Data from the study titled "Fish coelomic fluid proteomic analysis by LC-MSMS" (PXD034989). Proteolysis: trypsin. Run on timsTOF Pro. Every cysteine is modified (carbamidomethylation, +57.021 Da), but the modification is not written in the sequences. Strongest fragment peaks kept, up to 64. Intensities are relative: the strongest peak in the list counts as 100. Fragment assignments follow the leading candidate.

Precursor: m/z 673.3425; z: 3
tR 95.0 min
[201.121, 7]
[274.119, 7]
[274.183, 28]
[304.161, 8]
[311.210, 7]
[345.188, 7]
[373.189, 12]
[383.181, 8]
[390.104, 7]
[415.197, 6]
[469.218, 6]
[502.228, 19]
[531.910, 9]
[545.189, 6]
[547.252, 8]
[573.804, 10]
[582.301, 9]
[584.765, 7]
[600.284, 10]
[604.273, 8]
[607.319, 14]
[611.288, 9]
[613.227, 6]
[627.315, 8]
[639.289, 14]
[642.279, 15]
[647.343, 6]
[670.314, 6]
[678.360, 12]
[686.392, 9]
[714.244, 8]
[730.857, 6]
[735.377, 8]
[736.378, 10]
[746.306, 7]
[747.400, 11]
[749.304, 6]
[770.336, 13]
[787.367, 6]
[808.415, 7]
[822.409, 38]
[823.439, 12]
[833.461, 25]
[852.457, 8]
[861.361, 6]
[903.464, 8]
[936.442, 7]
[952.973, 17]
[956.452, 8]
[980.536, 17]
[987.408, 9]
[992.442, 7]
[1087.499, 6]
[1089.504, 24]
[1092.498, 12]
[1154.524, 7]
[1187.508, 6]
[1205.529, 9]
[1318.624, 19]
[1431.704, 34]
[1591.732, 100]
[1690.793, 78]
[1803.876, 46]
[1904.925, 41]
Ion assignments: 274.18 (y2 +VR); 607.32 (y5 +FAD); 304.16 (y5++); 678.36 (y6 +A); 735.38 (y7 +G); 822.41 (y8 +S); 1205.53 (y11 +DHM); 1318.62 (y12 +I); 1431.70 (y13 +L); 1591.73 (y14 +C); 1690.79 (y15 +V); 1803.88 (y16 +L); 1904.93 (y17 +T); 952.97 (y17++); 936.44 (y9-NH3); 1187.51 (y11-H2O); 787.37 (y14-H2O++); 274.12 (int(CL)); 373.19 (int(LVC)); 502.23 (int(CLID))
Top hit: LTLVCLIDHMSGAFADVR
Conf.: 0.99
Theoretical neutral mass: 2017.0125 Da
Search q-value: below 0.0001
Precursor neutral mass: 2017.006 Da
Residues whose order the peaks leave open: D8-M10, F14-D16, V17-R18